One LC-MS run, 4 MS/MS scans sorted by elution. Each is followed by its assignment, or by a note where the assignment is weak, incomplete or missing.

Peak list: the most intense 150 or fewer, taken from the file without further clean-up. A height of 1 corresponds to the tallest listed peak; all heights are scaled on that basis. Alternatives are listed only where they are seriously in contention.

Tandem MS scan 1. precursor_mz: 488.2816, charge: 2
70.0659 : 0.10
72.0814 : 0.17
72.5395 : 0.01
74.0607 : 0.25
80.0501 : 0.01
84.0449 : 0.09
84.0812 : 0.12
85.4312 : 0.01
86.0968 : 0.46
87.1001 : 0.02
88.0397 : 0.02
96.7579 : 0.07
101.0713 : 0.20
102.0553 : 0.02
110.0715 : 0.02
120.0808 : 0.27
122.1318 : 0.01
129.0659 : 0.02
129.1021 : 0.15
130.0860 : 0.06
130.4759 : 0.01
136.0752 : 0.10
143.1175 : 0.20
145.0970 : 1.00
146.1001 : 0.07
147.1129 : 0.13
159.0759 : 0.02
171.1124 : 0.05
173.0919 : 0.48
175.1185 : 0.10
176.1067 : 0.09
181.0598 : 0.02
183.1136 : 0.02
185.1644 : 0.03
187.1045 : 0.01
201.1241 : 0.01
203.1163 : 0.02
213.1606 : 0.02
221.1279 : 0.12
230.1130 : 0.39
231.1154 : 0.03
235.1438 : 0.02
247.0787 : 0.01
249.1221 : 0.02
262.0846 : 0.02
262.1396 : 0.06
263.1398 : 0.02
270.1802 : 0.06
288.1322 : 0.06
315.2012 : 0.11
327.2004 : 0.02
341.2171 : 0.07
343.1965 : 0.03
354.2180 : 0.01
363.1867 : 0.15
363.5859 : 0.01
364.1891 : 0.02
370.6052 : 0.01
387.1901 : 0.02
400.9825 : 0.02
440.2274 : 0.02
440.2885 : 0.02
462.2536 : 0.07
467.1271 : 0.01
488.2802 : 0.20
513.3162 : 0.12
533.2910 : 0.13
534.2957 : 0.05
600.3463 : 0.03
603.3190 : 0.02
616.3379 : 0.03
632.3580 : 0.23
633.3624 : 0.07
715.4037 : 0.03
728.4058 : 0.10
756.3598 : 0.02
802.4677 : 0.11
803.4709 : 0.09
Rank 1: TAGIVAVTDK selected as M+1 [probable, 90%]
Peak assignments: 72.0814 -> imm(V), 74.0607 -> a1, 84.0812 -> imm(K-NH3), 86.0968 -> imm(L/I), 87.1001 -> imm(L/I) isotope, 88.0397 -> imm(D), 101.0713 -> int. AG-CO, 129.0659 -> int. AG, 129.1021 -> y1-H2O, 130.0860 -> y1-NH3, 143.1175 -> int. GI-CO, 145.0970 -> a2, 146.1001 -> a2 isotope, 147.1129 -> y1, 171.1124 -> int. GI, 173.0919 -> b2, 183.1136 -> int. VT-H2O, 185.1644 -> int. IV-CO, 201.1241 -> int. VT, 213.1606 -> int. IV, 230.1130 -> b3, 231.1154 -> b3 isotope, 262.1396 -> y2, 270.1802 -> int. GIV, 315.2012 -> a4, 341.2171 -> int. AGIV, 343.1965 -> b4, 363.1867 -> y3, 364.1891 -> y3 isotope, 462.2536 -> y4, 533.2910 -> y5, 534.2957 -> y5 isotope, 632.3580 -> y6, 633.3624 -> y6 isotope, 802.4677 -> y8, 803.4709 -> y8 isotope

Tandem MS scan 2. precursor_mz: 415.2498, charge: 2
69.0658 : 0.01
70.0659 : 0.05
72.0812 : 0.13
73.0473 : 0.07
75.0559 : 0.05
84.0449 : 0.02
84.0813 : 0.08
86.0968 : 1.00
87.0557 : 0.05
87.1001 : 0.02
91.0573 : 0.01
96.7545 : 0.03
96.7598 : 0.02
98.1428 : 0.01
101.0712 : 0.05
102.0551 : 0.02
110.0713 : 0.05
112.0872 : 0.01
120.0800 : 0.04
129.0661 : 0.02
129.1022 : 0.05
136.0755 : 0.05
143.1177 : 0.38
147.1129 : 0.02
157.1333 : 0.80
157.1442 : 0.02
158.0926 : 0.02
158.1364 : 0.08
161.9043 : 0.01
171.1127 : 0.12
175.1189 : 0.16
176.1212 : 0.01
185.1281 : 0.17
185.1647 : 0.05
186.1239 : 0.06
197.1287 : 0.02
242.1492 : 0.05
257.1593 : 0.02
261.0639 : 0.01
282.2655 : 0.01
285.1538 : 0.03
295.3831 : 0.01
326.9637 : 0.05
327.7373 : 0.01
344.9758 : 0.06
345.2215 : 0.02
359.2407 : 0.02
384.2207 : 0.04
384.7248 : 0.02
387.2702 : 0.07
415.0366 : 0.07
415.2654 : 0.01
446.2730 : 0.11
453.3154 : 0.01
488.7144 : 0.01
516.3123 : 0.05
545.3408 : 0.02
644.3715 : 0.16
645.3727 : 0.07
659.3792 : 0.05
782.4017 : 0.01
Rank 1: GINVTGIR [uncertain, 55%]
Peak assignments: 72.0812 -> imm(V), 86.0968 -> imm(L/I), 87.0557 -> imm(N), 87.1001 -> imm(L/I) isotope, 112.0872 -> imm(R-NH3), 143.1177 -> a2, 158.0926 -> y1-NH3, 171.1127 -> b2, 175.1189 -> y1, 176.1212 -> y1 isotope, 257.1593 -> a3, 285.1538 -> b3, 345.2215 -> y3, 384.2207 -> b4, 446.2730 -> y4, 545.3408 -> y5, 659.3792 -> y6

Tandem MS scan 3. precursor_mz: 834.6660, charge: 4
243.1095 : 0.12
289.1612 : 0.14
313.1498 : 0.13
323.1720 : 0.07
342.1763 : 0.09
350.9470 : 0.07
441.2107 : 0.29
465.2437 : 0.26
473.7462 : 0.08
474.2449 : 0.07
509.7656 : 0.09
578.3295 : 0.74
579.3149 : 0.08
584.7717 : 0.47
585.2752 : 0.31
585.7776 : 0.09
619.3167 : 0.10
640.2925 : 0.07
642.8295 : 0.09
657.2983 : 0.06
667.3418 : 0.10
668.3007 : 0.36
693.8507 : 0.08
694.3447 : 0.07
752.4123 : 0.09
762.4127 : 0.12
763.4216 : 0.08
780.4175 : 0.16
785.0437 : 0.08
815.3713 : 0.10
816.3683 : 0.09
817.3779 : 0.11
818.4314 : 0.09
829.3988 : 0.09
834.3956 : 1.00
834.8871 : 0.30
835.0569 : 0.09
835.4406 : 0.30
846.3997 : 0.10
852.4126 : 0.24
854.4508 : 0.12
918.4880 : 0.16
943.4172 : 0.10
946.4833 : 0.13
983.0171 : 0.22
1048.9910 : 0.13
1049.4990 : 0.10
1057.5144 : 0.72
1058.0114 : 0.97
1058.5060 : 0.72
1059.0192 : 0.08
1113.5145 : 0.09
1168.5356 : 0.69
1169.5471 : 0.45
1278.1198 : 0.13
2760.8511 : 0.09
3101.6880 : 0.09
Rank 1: no confident match

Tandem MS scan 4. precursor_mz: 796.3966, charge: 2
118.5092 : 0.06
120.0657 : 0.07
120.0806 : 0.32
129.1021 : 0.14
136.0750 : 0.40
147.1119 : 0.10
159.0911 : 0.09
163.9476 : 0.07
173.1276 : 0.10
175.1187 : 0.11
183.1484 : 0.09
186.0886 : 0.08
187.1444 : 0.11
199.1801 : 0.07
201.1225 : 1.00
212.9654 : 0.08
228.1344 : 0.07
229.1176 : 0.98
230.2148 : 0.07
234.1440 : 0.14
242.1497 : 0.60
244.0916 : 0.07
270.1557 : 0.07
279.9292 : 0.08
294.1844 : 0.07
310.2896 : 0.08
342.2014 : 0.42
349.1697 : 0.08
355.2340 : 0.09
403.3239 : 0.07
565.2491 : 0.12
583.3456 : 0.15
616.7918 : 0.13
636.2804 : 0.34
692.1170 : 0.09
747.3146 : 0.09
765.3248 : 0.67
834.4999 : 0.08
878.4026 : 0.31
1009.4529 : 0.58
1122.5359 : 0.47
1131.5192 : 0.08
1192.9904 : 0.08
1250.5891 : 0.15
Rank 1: VEISNGAKDLESDSK [favoured, 65%]
Peak assignments: 129.1021 -> y1-H2O, 147.1119 -> y1, 201.1225 -> a2, 229.1176 -> b2, 234.1440 -> y2, 342.2014 -> b3, 349.1697 -> y3, 565.2491 -> y5, 616.7918 -> y12-H2O++, 1250.5891 -> y12

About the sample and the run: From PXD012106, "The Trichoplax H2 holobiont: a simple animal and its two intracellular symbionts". The sample was sourced from Trichoplax sp. H2. Conditions of this sample: material: whole animals. Cleavage enzyme: trypsin. The mass spectrometer used was Q Exactive, with HCD as the fragmentation method.